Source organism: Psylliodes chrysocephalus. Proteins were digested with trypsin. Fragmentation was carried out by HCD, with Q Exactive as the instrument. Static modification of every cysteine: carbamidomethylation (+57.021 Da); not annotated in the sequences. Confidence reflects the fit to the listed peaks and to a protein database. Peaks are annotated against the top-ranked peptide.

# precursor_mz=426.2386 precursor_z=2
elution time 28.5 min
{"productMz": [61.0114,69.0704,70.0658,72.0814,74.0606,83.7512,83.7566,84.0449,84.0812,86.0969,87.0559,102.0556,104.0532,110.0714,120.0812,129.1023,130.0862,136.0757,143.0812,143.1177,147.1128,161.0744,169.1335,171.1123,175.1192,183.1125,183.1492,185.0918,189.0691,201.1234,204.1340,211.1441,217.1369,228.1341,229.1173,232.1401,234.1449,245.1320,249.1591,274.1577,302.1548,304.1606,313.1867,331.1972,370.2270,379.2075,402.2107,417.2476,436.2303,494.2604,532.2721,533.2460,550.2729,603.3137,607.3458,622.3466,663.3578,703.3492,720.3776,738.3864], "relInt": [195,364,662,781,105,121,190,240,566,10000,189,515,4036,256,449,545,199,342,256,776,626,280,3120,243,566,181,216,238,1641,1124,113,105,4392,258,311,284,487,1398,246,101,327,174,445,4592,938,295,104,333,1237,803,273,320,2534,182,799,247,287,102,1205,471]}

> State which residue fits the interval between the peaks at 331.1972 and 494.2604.
Measured gap 163.0632 versus residue mass 163.0633: a match to tyrosine (Y).

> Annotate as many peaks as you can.
y1 at 147.1128, y2 at 234.1449, y3 at 331.1972, y4 at 494.2604, y5 at 607.3458, y6 at 738.3864, b2 at 245.1320, y1-H2O at 129.1023, y1-NH3 at 130.0862, y3-H2O at 313.1867, y6-H2O at 720.3776, a2 at 217.1369, PS internal at 185.0918, imm(P) at 70.0658, imm(K-NH3) at 84.0812, imm(L/I) at 86.0969, imm(M) at 104.0532, imm(Y) at 136.0757

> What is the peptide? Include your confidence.
IMLYPSK
Chance of being right: 99%
Runners-up: none in contention
Another precursor seems to contribute: MGINGFGR (2+), giving y1 at 175.1192, b2 at 189.0691, y2 at 232.1401, b3 at 302.1548, y3 at 379.2075, y4 at 436.2303, y5 at 550.2729, y6 at 663.3578